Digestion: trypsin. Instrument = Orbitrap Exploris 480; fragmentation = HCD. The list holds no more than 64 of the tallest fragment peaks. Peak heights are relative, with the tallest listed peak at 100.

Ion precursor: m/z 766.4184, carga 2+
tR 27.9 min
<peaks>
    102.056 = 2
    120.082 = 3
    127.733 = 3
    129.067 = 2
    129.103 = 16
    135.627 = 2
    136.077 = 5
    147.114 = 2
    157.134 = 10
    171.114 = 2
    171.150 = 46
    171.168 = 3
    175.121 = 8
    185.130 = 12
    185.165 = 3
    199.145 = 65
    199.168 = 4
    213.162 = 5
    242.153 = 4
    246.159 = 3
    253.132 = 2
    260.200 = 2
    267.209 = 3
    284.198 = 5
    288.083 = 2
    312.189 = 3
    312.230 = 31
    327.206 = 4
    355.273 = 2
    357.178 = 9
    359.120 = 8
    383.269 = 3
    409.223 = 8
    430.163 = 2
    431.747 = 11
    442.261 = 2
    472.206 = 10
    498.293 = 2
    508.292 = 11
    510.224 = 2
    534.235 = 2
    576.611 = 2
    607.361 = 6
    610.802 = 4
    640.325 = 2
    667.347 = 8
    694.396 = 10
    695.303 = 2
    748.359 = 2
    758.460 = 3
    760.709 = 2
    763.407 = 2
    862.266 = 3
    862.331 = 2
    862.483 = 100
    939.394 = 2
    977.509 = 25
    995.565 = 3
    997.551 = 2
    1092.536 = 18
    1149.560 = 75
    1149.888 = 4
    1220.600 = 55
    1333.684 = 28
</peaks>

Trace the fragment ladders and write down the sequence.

Precursor m/z = 766.4184, charge = 2+, neutral mass = 1530.822 Da.

The y-ion series, read from the C-terminus, with a start of 19.018 (water plus a proton):
y1 175.121: +156.103 = R
y2 246.159: +71.038 = A
y3 409.223: +163.064 = Y
y4 508.292: +99.069 = V
y5 607.361: +99.069 = V
y6 694.396: +87.035 = S
y8 862.483: +168.087 = a gap that may be A + P (this step gives no order)
y9 977.509: +115.026 = D
y10 1092.536: +115.027 = D
y11 1149.560: +57.024 = G
y12 1220.600: +71.040 = A
y13 1333.684: +113.084 = L/I
Step from the last y ion to MH+: 198.15 = maybe V + V

Series: b; read from: N-terminus; start: a proton (1.007):
b2 199.145: +198.138 = maybe V + V
b3 312.230: +113.085 = L/I
b4 383.269: +71.039 = A

So far the sequence reads <gap 198.138>LAGDD<gap 168.087>SVVYAR, with masses in place of the unread parts. Mass does not tell L from I, so L stands for either.

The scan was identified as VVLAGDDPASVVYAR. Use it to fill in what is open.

Gap 198.138 -> VV (198.137)
Gap 168.087 -> PA (168.090)
Peptide mass: 1530.804 Da (calculated).

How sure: very likely
Assigned peaks: 129.067: AG internal, 136.077: imm Y, 157.134: LA-CO internal, 171.150: a2+, 175.121: y1+, 185.130: LA internal, 185.165: VL-CO internal, 199.145: b2+, 213.162: VL internal, 242.153: LAG internal, 246.159: y2+, 284.198: VLA internal, 288.083: GDD internal, 312.230: b3+, 355.273: a4+, 357.178: LAGD internal, 359.120: AGDD internal, 383.269: b4+, 409.223: y3+, 431.747: y8++, 508.292: y4+, 607.361: y5+, 610.802: y12++, 667.347: y13++, 694.396: y6+, 862.483: y8+, 977.509: y9+, 1092.536: y10+, 1149.560: y11+, 1220.600: y12+, 1333.684: y13+